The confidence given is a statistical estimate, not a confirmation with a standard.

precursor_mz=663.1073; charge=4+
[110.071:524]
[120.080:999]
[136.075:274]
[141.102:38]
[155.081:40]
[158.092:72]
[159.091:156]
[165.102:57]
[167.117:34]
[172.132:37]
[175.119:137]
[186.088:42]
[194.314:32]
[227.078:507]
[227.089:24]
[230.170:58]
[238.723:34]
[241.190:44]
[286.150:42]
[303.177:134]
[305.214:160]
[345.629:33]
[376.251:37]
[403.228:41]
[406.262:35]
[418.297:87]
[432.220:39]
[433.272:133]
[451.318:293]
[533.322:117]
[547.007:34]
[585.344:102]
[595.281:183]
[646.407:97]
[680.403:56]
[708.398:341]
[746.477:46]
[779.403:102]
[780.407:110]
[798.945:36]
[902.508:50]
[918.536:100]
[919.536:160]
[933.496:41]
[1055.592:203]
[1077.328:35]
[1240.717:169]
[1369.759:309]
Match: [TMTpro]-AGFQPIHLAEINFQALYEQR 99%
Modifications: a TMTpro tag on the N-terminus
Molecular formula: C116[13C]7H186N30[15N]2O33
Calculated monoisotopic mass: 2648.4036 Da
Precursor mass error: -1.3 ppm
Share of listed intensity explained: 55%
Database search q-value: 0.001
Neutral mass: 2648.400 Da
Stretches of unproven order: F3-Q4, P5-I6, L8-Q14, A15-L16
Peaks accounted for: {"120.08": "imm(F)", "110.07": "imm(H)", "708.40": "b4+", "136.08": "imm(Y)", "1055.59": "b7+", "595.28": "y4+", "305.21": "intact tag", "175.12": "y1+", "303.18": "y2+", "433.27": "b2+", "779.40": "y6+", "918.54": "b6+", "158.09": "y1-NH3+", "680.40": "a4+", "286.15": "y2-NH3+", "432.22": "y3+", "376.25": "b1+"}

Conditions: Proteolytic enzyme: trypsin. Instrument: Orbitrap Exploris 480. The software merged each recognised isotope cluster into one peak at charge 1.